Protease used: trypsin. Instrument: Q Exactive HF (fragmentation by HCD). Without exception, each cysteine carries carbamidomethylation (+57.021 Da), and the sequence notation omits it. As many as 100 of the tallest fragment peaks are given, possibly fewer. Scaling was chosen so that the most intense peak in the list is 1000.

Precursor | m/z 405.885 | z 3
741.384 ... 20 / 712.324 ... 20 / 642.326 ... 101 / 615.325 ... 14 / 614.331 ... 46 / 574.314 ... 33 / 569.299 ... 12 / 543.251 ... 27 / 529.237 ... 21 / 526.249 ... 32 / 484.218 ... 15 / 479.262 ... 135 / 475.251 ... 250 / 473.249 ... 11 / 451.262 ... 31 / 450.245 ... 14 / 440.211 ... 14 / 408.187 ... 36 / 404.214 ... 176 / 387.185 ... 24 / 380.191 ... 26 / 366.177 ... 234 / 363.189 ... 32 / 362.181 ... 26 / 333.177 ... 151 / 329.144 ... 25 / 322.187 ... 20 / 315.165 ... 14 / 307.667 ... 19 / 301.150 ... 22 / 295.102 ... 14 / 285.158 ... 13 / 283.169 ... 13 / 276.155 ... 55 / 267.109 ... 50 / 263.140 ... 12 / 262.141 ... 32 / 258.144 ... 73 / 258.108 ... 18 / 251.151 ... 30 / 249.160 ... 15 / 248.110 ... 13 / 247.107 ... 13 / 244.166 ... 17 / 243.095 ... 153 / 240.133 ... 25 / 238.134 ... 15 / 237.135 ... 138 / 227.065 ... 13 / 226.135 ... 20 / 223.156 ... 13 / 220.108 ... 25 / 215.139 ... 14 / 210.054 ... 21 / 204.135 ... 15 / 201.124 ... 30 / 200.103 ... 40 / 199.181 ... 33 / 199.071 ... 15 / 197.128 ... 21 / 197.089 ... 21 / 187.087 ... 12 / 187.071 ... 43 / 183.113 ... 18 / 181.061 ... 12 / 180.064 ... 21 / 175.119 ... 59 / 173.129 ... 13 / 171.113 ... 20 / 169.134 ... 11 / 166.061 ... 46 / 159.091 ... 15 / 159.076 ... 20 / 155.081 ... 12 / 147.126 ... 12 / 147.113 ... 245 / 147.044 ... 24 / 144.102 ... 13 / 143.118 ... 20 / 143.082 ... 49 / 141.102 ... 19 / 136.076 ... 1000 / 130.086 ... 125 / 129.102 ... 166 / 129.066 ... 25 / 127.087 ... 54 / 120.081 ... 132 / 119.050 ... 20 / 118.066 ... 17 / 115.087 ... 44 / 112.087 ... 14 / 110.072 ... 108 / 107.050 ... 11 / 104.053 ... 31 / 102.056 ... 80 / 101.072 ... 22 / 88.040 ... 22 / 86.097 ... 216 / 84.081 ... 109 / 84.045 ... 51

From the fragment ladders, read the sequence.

The 3+ precursor at m/z 405.885 corresponds to a neutral mass of 1214.633 Da.

Here is the y series, read from the C-terminus and starting from water plus a proton (19.018):
y1 147.113: +128.095 = K
y2 276.155: +129.042 = E
y3 333.177: +57.022 = G
y4 404.214: +71.037 = A
y5 475.251: +71.037 = A
y6 574.314: +99.063 = V
From the last y ion to the whole peptide (MH+): 641.33 = a gap (residues unknown)

b series, read from the N-terminus, starting from a proton (1.007):
b2 237.135: +236.128 = possibly H + V (order not shown)
b3 366.177: +129.042 = E
b4 479.262: +113.085 = L/I
b5 642.326: +163.064 = Y

These singly charged ions give only part of the sequence: {236.128}ELYVAAGEK. Each L may be isoleucine.

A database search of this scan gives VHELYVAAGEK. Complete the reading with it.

VH accounts for the 236.128 gap (calc. 236.127).
Whole peptide: calculated 1214.630 Da, measured 1214.633.

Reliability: high, 99%
Fragment ions:
imm Y: 136.076
y5: 475.251
y1: 147.113
b3: 366.177
imm L/I: 86.097
y4: 404.214
y1-18: 129.102
y3: 333.177
b2: 237.135
b4: 479.262
y1-17: 130.086
imm K-17: 84.081
imm H: 110.072
b5: 642.326
imm E: 102.056
y2-18: 258.144
y2: 276.155
imm E-18: 84.045
internal HE: 267.109
internal AA: 143.082
a5: 614.331
internal AA-28: 115.087
internal GE: 187.071
internal AAG: 200.103
y6: 574.314
internal HEL: 380.191
internal HEL-18: 362.181
internal AAGE: 329.144
internal AG: 129.066
b4^2: 240.133
y4-17: 387.185
internal AG-28: 101.072
internal VA-28: 143.118
internal VA: 171.113
internal GE-28: 159.076
internal AGE: 258.108
y3-18: 315.165
internal YV: 263.140